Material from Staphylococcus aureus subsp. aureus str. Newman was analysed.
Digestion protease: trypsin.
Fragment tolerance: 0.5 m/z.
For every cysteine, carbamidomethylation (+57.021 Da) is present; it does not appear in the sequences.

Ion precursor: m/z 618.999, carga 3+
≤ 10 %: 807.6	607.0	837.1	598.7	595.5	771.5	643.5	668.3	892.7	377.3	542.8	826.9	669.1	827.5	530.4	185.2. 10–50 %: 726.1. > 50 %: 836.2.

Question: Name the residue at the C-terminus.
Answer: Lysine (K)

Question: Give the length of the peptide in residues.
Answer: 16 residues in total.

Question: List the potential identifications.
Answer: ALGYDIDK[Label:13C(6)15N(2)]EAQIDLFK[Label:13C(6)15N(2)]
Confidence: confident

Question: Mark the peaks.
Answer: 185.2 = b2, 595.5 = y15+++, 607.0 = b11++, 643.5 = y5, 668.3 = y11++, 726.1 = y12++, 771.5 = y6, 807.6 = y13++, 836.2 = y14++

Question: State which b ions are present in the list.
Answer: b2 and b11.

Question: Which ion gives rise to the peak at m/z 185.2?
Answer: m/z 185.2 = b2; the first 2 residues (AL), charge 1+.